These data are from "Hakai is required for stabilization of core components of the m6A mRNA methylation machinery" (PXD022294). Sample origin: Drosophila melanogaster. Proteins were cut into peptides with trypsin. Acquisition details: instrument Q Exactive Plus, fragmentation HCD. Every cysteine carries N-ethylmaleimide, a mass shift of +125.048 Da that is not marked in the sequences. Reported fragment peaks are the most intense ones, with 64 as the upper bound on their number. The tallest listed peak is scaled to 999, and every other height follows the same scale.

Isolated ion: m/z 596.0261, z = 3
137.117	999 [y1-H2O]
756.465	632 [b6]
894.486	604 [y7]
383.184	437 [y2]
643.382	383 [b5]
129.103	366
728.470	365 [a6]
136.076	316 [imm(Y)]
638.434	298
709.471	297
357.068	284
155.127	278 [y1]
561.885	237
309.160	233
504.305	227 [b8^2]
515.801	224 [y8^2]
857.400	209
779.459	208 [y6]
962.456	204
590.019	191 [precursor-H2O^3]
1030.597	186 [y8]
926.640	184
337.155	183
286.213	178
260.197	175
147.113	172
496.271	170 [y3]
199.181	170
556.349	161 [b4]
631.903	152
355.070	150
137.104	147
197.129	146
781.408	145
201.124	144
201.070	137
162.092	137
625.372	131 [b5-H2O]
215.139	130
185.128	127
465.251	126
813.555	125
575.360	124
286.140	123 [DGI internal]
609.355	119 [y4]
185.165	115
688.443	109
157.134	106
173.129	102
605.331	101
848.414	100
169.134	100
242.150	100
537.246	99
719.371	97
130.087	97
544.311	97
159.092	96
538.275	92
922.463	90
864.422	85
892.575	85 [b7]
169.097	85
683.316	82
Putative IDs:
1. R[+10.0083]LYLSIK[+8.0142]DGILLCK[+8.0142] 99%
Modified residues: a heavy SILAC label on R1, a heavy SILAC label on K7 and a heavy SILAC label on K14
Explained intensity: 46%
Cleavages seen: 9 of 13